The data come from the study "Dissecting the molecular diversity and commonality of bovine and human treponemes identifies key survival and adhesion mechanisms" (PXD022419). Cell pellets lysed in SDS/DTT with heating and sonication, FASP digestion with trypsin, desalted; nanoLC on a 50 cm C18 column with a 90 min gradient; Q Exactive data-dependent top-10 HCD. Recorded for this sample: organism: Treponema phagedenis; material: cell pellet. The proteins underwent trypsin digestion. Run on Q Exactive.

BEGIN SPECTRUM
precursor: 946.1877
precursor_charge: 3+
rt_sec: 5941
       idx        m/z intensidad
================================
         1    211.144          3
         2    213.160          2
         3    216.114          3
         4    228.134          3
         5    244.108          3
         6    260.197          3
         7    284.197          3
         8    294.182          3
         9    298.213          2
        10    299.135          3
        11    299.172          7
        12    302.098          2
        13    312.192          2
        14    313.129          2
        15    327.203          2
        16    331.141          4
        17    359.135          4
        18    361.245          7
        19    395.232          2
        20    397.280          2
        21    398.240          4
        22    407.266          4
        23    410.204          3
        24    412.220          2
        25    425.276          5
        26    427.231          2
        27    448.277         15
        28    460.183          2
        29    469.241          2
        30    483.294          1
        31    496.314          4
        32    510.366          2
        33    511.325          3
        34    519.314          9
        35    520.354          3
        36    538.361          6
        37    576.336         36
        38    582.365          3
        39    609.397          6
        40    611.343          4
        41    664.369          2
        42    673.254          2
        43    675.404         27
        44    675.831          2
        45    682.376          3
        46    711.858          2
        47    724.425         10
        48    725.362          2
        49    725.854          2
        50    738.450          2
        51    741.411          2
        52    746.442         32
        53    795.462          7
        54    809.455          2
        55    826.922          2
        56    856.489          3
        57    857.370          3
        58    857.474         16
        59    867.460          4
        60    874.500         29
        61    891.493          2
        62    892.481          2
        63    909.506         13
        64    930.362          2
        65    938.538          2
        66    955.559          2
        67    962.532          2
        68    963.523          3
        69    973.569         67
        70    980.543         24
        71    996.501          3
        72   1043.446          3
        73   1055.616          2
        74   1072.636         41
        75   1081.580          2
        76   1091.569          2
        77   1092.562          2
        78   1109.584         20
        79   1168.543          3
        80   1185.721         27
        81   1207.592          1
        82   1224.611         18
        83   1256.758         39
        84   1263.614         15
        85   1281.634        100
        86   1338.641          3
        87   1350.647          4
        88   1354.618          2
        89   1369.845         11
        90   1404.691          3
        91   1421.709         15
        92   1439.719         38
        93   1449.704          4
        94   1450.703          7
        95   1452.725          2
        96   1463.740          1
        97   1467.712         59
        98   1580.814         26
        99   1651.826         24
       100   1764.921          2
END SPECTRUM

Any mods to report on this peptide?
No modification to report.

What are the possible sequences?
IPLTIADANAEDGWIALVVQAVGASTIK
Confidence: good, 90%
Not ruled out: PILTIADANAEDGWIALVVQAVGASTIK (speculative, 5%)

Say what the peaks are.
{"b2": 211.14, "int. LV": 213.16, "int. GW-CO": 216.11, "int. VQ": 228.13, "int. GW": 244.11, "y2": 260.20, "int. ALV": 284.20, "int. PLT-H2O": 294.18, "int. IAL": 298.21, "int. VQA": 299.17, "int. EDG": 302.10, "int. PLT": 312.19, "int. VVQ": 327.20, "int. DGW": 359.14, "y3": 361.25, "a4": 397.28, "int. VVQA": 398.24, "b4-H2O": 407.27, "b4": 425.28, "y4": 448.28, "int. PLTIA": 496.31, "a5": 510.37, "y5": 519.31, "b5-H2O": 520.35, "b5": 538.36, "y6": 576.34, "b6": 609.40, "int. PLTIAD": 611.34, "y7": 675.40, "b7": 724.43, "y8": 746.44, "b8": 795.46, "y9-H2O": 856.49, "y9-NH3": 857.47, "y9": 874.50, "b9-H2O": 891.49, "b9-NH3": 892.48, "b9": 909.51, "y10-H2O": 955.56, "b10-H2O": 962.53, "b10-NH3": 963.52, "y10": 973.57, "b10": 980.54, "y11-NH3": 1055.62, "y11": 1072.64, "b11-H2O": 1091.57, "b11-NH3": 1092.56, "b11": 1109.58, "y12": 1185.72, "b12-NH3": 1207.59, "b12": 1224.61, "y13": 1256.76, "b13-H2O": 1263.61, "b13": 1281.63, "y14": 1369.85, "a14": 1439.72, "b14-H2O": 1449.70, "b14": 1467.71, "b16": 1651.83, "b17": 1764.92}

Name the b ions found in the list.
b2, b4, b5, b6, b7, b8, b9, b10, b11, b12, b13, b14, b16 and b17.

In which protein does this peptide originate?
Sulfide dehydrogenase subunit beta (sudB, A0A0B7GTU7, Treponema phagedenis), residues 46 to 73.

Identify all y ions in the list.
y2, y3, y4, y5, y6, y7, y8, y9, y10, y11, y12, y13 and y14.